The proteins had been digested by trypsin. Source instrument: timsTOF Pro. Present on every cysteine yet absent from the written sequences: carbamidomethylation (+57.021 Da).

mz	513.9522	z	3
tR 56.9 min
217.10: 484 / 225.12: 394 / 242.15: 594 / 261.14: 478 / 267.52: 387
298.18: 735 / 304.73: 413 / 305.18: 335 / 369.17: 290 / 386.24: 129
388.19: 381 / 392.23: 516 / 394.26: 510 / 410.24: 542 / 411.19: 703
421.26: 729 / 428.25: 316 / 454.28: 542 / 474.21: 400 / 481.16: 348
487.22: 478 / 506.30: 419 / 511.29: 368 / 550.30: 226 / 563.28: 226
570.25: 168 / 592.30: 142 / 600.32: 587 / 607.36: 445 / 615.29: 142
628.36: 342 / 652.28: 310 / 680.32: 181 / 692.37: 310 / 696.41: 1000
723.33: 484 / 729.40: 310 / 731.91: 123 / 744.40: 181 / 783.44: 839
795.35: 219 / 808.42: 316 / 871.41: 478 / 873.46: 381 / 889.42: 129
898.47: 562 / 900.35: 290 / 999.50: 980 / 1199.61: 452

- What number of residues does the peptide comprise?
  Its length is 14 residues.

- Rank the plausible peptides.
  - QLVSLTDSELGLHK | 99%

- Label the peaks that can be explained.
  454.28,y4
696.41,y6
783.44,y7
392.23,y7^2
898.47,y8
999.50,y9
1199.61,y11
600.32,y11^2
242.15,b2
428.25,b4
225.12,b2-NH3
410.24,b4-H2O

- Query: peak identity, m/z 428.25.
  Ion b4 is the peak at m/z 428.25: the first 4 residues (QLVS), charge 1+.

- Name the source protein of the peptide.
  LRRCT domain-containing protein (A0A8D0CR31, Sander lucioperca), residues 316 to 329.

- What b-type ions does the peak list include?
  b2 and b4.